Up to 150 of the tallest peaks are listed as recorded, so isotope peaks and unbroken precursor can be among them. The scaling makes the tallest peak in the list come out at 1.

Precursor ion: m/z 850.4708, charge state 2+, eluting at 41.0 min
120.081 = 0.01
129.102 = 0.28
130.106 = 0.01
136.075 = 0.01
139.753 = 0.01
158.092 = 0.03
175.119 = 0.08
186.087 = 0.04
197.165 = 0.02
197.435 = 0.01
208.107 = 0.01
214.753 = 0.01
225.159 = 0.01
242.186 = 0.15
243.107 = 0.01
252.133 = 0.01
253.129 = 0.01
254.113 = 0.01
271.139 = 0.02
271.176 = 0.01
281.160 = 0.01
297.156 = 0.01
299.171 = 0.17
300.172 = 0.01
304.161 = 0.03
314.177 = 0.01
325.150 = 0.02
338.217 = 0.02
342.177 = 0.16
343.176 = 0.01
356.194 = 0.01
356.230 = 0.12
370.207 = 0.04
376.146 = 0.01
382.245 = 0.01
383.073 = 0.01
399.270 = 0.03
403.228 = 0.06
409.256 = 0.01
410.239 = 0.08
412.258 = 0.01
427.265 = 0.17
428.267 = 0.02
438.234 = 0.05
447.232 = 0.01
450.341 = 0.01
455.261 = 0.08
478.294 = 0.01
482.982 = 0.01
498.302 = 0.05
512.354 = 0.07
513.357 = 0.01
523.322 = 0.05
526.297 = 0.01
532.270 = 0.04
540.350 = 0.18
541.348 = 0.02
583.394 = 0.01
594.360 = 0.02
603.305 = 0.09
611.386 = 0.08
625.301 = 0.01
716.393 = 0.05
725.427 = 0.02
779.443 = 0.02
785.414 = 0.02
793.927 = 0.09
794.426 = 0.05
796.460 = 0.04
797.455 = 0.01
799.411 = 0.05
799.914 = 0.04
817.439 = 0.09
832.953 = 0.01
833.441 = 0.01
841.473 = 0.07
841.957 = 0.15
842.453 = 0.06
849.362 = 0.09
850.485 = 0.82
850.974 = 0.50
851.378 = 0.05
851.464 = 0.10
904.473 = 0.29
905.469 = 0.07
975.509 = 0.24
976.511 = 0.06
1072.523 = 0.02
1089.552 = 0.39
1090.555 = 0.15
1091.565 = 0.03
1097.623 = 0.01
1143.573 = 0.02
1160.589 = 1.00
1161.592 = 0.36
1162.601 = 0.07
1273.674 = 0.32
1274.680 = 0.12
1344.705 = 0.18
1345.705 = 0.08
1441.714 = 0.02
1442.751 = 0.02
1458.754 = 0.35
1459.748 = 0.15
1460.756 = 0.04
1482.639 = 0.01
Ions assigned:
  1160.589 y11
  1089.552 y10
  1161.592 y11 isotope
  1458.754 y14
  1273.674 y12
  904.473 y8
  975.509 y9
  1344.705 y13
  540.350 b5
  427.265 b4
  299.171 int NAI
  242.186 b2
  1459.748 y14 isotope
  1090.555 y10 isotope
  841.957 precursor-NH3++
  1274.680 y12 isotope
  356.230 b3
  793.927 y15++
  817.439 y7
  603.305 y5
  611.386 b6
  175.119 y1
  1345.705 y13 isotope
  410.239 b4-NH3
  841.473 precursor-H2O++
  905.469 y8 isotope
  512.354 a5
  1162.601 y11 2nd isotope
  403.228 y3
  842.453 precursor-NH3++ isotope
  976.511 y9 isotope
  716.393 y6
  794.426 y15++ isotope
  523.322 b5-NH3
  370.207 int NAIA
  186.087 int NA
  532.270 y4
  1460.756 y14 2nd isotope
  796.460 b8
  158.092 y1-NH3
  1091.565 y10 2nd isotope
  399.270 a4
  304.161 y2
  1441.714 y14-NH3
  1143.573 y11-NH3
  725.427 b7
  338.217 b3-H2O
  1072.523 y10-NH3
  541.348 b5 isotope
  428.267 b4 isotope
  779.443 b8-NH3
  594.360 b6-NH3
  785.414 y15-NH3++
  513.357 a5 isotope
  1097.623 b11
  583.394 a6
  225.159 b2-NH3
  409.256 b4-H2O
  300.172 int NAI isotope
Assignment: IKNAIANASTLAEVER
Assignment confidence: 0.99
Chemical formula: C72H126N22O25; Backbone bonds with an ion: 15 of 15; Organism: Homo sapiens

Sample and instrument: Sample from Homo sapiens. Fragmentation = HCD.